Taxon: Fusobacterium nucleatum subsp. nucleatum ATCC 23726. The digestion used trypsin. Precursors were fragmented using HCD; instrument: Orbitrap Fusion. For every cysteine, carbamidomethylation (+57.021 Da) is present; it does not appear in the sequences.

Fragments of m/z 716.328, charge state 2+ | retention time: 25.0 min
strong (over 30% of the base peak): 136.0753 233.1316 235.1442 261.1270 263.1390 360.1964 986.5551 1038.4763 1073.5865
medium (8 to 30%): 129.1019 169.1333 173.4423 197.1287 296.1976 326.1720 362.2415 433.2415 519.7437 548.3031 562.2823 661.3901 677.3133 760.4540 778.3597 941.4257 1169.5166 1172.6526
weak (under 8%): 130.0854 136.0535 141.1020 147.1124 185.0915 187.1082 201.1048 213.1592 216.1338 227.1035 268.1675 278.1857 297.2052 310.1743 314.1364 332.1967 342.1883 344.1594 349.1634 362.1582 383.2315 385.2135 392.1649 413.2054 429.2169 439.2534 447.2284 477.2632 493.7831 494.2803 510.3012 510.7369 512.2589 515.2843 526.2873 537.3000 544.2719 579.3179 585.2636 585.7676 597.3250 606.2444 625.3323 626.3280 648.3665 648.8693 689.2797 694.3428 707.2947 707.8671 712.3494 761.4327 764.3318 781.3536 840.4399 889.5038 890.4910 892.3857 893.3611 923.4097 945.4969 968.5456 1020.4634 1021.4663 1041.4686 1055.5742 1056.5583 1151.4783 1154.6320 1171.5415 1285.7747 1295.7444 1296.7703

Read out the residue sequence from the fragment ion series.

A precursor at m/z 716.328 with charge 2+ means a neutral mass of 1430.641 Da.

y ions, from the C-terminus, starting at water plus a proton (19.018):
y1 147.1124: +128.0946 = K
y3 332.1967: +185.0843 = a gap that could be A + N, or G + Q
y4 433.2415: +101.0448 = T
y5 562.2823: +129.0408 = E
y6 677.3133: +115.0310 = D
y7 778.3597: +101.0464 = T
y8 941.4257: +163.0660 = Y
y9 1038.4763: +97.0506 = P
y10 1169.5166: +131.0403 = M
The gap from the last y ion to the whole peptide (MH+) is 262.13, which corresponds to a gap that could be V + Y

What the steps support is <262.13>MPYTDET<185.0843>K; they leave the rest open.

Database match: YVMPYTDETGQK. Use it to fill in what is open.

262.13: YV, 262.132 by calculation
185.0843: GQ, 185.080 by calculation
The whole peptide comes to 1430.639 Da, against 1430.641 measured.

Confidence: 99%
Assigned peaks:
mz,ion
129.1019,y1-H2O
130.0854,y1-NH3
136.0753,imm Y
147.1124,y1
235.1442,a2
263.1390,b2
332.1967,y3
392.1649,int MPY
433.2415,y4
510.7369,y9-H2O(2+)
519.7437,y9(2+)
544.2719,y5-H2O
562.2823,y5
585.2636,y10(2+)
585.7676,y10(2+)+i
606.2444,int PYTDE
677.3133,y6
707.2947,int PYTDET
778.3597,y7
923.4097,y8-H2O
941.4257,y8
1020.4634,y9-H2O
1021.4663,y9-H2O+i
1038.4763,y9
1169.5166,y10
Probable co-eluting peptide: M(+15.99)LVSPEVLADSKK, 2+, precursor 716.89. Ions: b2 261.1270, b3 360.1964, y3 362.2415, b4 447.2284, y5 548.3031, y6 661.3901, y7 760.4540, y8 889.5038, y9 986.5551, y10 1073.5865, y11 1172.6526